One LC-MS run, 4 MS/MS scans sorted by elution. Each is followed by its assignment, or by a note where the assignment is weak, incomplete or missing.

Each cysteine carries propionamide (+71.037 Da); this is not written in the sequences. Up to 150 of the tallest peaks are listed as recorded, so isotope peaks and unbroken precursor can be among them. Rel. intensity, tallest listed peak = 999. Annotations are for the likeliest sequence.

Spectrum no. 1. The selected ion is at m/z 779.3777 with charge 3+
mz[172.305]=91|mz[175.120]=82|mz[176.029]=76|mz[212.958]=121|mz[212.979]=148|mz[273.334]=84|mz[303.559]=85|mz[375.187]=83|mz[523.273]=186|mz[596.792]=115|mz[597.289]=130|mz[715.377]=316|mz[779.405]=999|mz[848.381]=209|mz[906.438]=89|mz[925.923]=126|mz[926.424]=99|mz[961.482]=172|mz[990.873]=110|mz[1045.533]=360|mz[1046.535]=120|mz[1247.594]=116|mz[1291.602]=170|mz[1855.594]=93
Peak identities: y1 (175.120), y8 (1045.533), y8^2+ (523.273), y10 (1247.594), b7 (848.381), b8 (961.482), b11 (1291.602), y8 13C (1046.535)
Assignment: IRENM[Dioxidation]TALQSDPQQQELFR
Est. probability: 35%
Also possible: something else - 65%

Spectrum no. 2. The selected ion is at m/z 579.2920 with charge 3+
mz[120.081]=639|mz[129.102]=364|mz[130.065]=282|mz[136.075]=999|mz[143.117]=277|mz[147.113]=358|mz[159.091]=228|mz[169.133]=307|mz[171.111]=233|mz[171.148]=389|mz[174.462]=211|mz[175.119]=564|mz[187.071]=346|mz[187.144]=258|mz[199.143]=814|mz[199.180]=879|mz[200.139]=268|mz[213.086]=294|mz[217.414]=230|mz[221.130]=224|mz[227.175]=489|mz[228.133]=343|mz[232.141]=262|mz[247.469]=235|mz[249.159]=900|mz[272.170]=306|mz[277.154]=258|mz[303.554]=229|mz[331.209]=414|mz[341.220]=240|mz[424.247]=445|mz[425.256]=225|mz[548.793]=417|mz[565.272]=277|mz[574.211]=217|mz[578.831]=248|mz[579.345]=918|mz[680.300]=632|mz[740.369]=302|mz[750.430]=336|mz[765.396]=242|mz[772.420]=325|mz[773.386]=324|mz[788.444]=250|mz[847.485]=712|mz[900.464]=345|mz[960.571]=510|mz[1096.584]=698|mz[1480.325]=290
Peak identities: y1 (147.113), b2 (227.175), b3 (341.220), b10 (1096.584), y1-H2O (129.102), a2 (199.180), Imm-W (159.091)
Assignment: IINNNLGIDEASWM[Oxidation]K at M+2
Est. probability: 35%
Also possible: something else - 65%

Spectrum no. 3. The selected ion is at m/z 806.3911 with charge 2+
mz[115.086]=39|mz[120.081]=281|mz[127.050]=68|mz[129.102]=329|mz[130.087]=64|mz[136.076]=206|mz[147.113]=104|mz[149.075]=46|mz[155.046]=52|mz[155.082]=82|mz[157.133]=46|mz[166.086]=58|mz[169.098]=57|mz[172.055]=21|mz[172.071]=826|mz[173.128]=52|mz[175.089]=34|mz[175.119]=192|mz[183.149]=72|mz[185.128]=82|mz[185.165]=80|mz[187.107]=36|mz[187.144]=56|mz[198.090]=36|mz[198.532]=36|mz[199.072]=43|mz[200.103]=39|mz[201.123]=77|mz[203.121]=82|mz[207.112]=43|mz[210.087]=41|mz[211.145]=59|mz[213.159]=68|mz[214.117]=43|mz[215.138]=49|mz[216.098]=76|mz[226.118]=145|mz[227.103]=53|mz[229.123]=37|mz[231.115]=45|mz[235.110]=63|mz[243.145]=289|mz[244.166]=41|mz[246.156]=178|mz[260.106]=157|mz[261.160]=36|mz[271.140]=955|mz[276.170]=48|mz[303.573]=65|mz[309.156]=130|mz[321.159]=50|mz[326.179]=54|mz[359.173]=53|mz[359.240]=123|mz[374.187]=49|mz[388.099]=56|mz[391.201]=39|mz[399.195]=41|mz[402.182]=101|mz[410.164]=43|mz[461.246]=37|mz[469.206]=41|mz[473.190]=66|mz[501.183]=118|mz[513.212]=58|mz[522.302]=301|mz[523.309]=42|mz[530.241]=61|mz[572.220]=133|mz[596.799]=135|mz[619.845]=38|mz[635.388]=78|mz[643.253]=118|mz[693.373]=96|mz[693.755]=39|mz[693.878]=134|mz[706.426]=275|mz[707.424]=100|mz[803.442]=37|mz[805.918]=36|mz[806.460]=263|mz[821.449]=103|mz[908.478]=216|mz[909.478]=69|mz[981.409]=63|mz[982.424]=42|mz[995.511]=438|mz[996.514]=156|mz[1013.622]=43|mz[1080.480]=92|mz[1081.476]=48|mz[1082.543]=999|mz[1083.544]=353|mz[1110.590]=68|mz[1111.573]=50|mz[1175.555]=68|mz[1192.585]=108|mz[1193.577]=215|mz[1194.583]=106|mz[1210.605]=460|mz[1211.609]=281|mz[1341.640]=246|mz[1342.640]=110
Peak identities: y1 (175.119), y2 (246.156), y3 (359.240), y4 (522.302), y5 (635.388), y6 (706.426), y7 (821.449), y8 (908.478), y9 (995.511), y10 (1082.543), y11 (1210.605), y12 (1341.640), b2 (172.071), b3 (271.140), b4 (402.182), b5 (530.241), y7-H2O (803.442), y11-H2O (1192.585), y11-NH3 (1193.577), y11-H2O^2+ (596.799), b2-NH3 (155.046), b5-NH3 (513.212), a3 (243.145), a4 (374.187), int(AI-CO) (157.133), int(AI) (185.128), int(VM-CO) (203.121), int(NV) (214.117), int(QS) (216.098), int(VM) (231.115), int(MQ) (260.106), int(VMQ) (359.173), Imm-Y (136.076), y4 13C (523.309), y6 13C (707.424), y8 13C (909.478), y9 13C (996.514), y10 13C (1083.544), y11-NH3 13C (1194.583), y11 13C (1211.609), y12 13C (1342.640)
Assignment: GNVMQSSSDAIYLAR
Est. probability: 99%
Modified residues: none
Bond coverage: 13 of 14

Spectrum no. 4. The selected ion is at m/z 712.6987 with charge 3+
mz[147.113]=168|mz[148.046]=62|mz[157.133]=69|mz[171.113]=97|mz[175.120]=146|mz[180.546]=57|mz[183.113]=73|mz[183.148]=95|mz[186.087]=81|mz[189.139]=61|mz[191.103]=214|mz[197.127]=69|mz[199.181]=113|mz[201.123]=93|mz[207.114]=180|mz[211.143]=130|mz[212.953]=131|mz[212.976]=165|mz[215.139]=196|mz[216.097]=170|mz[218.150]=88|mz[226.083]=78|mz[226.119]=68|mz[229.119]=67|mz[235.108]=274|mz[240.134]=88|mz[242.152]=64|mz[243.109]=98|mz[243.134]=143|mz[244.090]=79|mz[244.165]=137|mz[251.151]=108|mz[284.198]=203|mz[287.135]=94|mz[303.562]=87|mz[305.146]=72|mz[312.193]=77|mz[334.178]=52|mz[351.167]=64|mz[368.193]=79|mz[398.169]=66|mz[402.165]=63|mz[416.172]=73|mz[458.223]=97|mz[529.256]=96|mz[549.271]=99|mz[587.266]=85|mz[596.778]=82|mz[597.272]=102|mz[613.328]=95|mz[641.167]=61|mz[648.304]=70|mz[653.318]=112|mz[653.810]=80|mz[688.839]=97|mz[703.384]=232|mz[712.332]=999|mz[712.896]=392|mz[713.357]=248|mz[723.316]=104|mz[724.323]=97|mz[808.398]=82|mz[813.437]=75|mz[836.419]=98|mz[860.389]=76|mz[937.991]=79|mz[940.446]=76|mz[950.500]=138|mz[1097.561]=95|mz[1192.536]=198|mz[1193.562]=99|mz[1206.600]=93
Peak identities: y2 (191.103), y3 (305.146), b2 (235.108), b3 (334.178), b6 (549.271), b7 (723.316), b13 (1192.536), y3-H2O (287.135), y4-H2O (416.172), y5-H2O (529.256), y8-NH3 (813.437), a2 (207.114), int(GSA) (216.097), int(GIA) (242.152), int(GGQ) (243.109), int(IAV) (284.198), int(IENT) (458.223), b7 13C (724.323)
Assignment: YAVGSACIGGGQGIAVIIENTA at M+1
Est. probability: 90%
Modified residues: only the fixed ones
Bond coverage: 7 of 21

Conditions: Organism of origin: Bos taurus. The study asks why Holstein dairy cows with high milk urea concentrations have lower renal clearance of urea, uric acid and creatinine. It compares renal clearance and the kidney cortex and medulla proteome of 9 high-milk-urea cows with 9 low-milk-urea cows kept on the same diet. Experimental condition: strain: German Holstein; material: kidney cortex and medulla; medium: total mixed ration, 15% crude protein. Enzymatic digestion was performed using trypsin. Tandem mass spectra were obtained on Q Exactive HF.